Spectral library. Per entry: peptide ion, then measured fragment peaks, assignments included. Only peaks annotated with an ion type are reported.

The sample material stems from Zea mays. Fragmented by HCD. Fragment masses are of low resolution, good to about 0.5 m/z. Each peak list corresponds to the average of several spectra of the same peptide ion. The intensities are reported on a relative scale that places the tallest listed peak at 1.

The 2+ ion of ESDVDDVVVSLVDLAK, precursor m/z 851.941
147.14   0.12 = y1
199.15   0.17 = b2-H2O
332.17   0.38 = b3
413.25   0.41 = b4-H2O
658.52   0.18 = y6
661.34   0.12 = b6
728.55   0.06 = y7-NH3
742.37   0.16 = b7-H2O
743.45   0.05 = b7-H2O M+1
745.54   0.64 = y7
746.54   0.17 = y7 M+1
760.40   0.13 = b7
844.62   0.80 = y8
859.45   0.06 = b8
925.64   0.04 = y9-H2O
943.66   1.00 = y9
944.65   0.32 = y9 M+1
1042.71   0.25 = y10
1157.77   0.30 = y11
1272.78   0.57 = y12
1273.75   0.23 = y12 M+1
1371.86   0.07 = y13
Probability: 99%